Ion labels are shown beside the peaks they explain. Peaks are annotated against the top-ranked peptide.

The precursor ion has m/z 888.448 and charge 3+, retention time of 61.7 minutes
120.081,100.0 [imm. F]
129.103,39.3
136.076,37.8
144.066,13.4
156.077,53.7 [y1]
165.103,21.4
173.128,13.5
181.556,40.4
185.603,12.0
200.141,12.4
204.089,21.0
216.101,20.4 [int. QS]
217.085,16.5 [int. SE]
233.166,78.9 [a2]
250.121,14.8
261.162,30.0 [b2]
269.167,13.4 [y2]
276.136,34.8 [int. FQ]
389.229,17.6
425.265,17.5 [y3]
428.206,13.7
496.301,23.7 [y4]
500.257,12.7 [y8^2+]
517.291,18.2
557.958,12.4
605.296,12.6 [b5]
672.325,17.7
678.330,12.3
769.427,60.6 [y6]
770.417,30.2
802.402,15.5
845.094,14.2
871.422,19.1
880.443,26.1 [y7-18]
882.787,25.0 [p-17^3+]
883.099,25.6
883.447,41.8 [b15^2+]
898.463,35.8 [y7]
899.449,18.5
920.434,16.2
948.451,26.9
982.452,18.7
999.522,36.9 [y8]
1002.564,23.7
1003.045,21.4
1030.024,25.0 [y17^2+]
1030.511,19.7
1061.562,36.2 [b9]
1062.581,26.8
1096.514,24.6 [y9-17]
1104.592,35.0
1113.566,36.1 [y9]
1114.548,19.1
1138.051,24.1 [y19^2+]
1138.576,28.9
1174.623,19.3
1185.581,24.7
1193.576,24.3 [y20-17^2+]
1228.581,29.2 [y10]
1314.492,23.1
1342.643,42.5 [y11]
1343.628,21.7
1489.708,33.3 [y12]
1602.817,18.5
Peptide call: LFQSETKNLLFNDNTEC[Carbamidomethyl]LARLH (very strong, 99%)
Mods: carbamidomethylation on C17 | Chemical formula: C116H183N33O37S | Calculated monoisotopic mass: 2662.3173 Da | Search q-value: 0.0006 | Protein: Lactotransferrin (LTF, P02788) | Location: 652-673 | Organism: Homo sapiens | Measured neutral mass: 2662.322 Da | Order not fixed by the main ion series: L1-F2, S4-E5, T6-L9, C17-L18

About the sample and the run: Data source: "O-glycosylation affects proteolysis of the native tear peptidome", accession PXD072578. The sample under study is from Homo sapiens. The sample: material: tear fluid; extract: endogenous peptides (10 kDa filtrate). The samples were not digested with a protease. MS instrument: Orbitrap Eclipse | fragmentation: HCD.